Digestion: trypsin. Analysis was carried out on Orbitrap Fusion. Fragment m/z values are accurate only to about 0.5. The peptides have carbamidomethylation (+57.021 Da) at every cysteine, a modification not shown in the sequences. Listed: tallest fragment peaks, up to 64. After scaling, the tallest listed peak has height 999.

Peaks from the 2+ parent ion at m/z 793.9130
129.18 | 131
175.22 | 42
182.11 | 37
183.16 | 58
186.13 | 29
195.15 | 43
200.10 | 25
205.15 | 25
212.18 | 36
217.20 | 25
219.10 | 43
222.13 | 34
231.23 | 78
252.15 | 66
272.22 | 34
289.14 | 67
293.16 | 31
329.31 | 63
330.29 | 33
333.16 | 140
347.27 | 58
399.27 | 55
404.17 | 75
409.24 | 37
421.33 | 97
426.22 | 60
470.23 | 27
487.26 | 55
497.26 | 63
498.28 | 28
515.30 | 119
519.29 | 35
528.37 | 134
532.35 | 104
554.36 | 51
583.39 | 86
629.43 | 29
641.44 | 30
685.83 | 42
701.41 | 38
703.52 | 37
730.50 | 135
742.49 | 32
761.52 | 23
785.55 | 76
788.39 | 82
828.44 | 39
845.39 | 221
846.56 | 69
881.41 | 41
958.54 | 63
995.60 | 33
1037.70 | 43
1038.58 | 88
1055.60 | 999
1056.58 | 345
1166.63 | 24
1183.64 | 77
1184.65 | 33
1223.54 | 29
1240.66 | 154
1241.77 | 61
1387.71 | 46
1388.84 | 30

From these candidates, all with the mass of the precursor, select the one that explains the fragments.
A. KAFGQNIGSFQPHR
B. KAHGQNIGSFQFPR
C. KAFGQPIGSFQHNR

C

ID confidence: 0.99
Peak annotations: 175.22 -> y1; 182.11 -> b2-H2O; 183.16 -> b2-NH3; 200.10 -> b2; 272.22 -> y2-NH3; 289.14 -> y2; 329.31 -> b3-H2O; 347.27 -> b3; 404.17 -> b4; 409.24 -> y3-NH3; 426.22 -> y3; 515.30 -> b5-NH3; 528.37 -> y9++; 532.35 -> b5; 554.36 -> y4; 583.39 -> y10-H2O++; 629.43 -> b6; 701.41 -> y5; 742.49 -> b7; 788.39 -> y6; 828.44 -> y7-NH3; 845.39 -> y7; 846.56 -> y7 M+1; 958.54 -> y8; 1038.58 -> y9-NH3; 1055.60 -> y9; 1056.58 -> y9 M+1; 1166.63 -> y10-NH3; 1183.64 -> y10; 1184.65 -> y10 M+1; 1223.54 -> y11-NH3; 1240.66 -> y11; 1241.77 -> y11 M+1; 1387.71 -> y12; 1388.84 -> y12 M+1